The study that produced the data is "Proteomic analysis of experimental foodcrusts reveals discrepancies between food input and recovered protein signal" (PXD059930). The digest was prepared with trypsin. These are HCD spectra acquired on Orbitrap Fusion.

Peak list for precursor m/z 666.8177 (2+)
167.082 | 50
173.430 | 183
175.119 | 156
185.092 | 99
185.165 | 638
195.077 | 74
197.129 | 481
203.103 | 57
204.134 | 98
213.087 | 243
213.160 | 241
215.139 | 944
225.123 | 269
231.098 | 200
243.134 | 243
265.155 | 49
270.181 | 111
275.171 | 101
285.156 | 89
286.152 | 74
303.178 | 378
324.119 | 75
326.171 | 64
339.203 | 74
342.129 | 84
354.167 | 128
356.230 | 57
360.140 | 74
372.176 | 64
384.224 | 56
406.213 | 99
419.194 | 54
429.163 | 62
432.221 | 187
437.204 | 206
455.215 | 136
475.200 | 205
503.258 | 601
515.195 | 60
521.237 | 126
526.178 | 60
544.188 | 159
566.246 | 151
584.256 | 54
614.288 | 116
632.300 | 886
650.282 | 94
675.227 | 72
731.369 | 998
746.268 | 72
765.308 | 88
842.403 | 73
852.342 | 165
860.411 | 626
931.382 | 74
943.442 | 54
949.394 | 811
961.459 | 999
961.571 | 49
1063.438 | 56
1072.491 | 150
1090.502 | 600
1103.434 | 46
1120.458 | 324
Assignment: ELETEVEAEQR [0.99]
PTMs: none | Chemical formula: C54H89N15O24 | Theoretical neutral mass: 1331.6205 Da | Precursor mass error: +0.3 ppm | Bonds covered: 9 of 10 | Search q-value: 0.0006
Assignments:
y8+	961.459
y6+	731.369
a2+	215.139
y5+	632.300
y7+	860.411
y4+	503.258
y9+	1090.502
y2+	303.178
b2-H2O+	225.123
internal ET-H2O	213.087
b2+	243.134
internal ET	231.098
y3+	432.221
y1+	175.119
y9-H2O+	1072.491
b4-H2O+	455.215
b3-H2O+	354.167
y5-H2O+	614.288
internal ETE-H2O	342.129
internal ETE	360.140
y2-NH3+	286.152
y7-H2O+	842.403
b3+	372.176
internal ET-CO	203.103
b5-H2O+	584.256
y8-H2O+	943.442